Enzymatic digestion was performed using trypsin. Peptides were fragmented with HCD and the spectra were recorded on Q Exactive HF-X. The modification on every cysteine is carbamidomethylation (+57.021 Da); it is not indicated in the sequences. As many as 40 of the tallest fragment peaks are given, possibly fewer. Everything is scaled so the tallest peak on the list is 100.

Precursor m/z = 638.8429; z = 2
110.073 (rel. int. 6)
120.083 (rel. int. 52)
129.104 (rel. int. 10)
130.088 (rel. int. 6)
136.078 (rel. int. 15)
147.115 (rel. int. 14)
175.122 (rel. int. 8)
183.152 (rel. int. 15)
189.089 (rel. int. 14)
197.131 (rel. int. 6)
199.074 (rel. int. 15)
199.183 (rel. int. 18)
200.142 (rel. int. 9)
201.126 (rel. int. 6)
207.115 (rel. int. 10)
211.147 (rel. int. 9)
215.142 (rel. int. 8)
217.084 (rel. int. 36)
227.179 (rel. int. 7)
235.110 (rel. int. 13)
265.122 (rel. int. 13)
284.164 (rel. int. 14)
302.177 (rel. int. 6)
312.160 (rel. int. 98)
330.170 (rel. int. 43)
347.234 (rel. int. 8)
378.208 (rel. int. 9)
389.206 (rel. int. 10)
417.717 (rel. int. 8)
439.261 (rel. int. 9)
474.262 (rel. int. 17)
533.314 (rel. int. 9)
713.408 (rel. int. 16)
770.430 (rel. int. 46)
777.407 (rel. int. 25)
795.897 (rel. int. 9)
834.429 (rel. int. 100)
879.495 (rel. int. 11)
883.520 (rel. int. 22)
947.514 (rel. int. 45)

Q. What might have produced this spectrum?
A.
- DTIIGPM(ox)WSLK 0.99

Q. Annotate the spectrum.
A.
- 129.104: y1-18
- 130.088: y1-17
- 147.115: y1
- 189.089: a2
- 197.131: int(TI-18)
- 199.074: b2-18
- 199.183: int(II-28)
- 201.126: int(SL)
- 215.142: int(TI)
- 217.084: b2
- 227.179: int(II)
- 302.177: a3
- 312.160: b3-18
- 330.170: b3
- 347.234: y3
- 389.206: y6^2
- 417.717: y7^2
- 474.262: y8^2
- 533.314: y4
- 713.408: y6-64
- 770.430: y7-64
- 777.407: y6
- 834.429: y7
- 883.520: y8-64
- 947.514: y8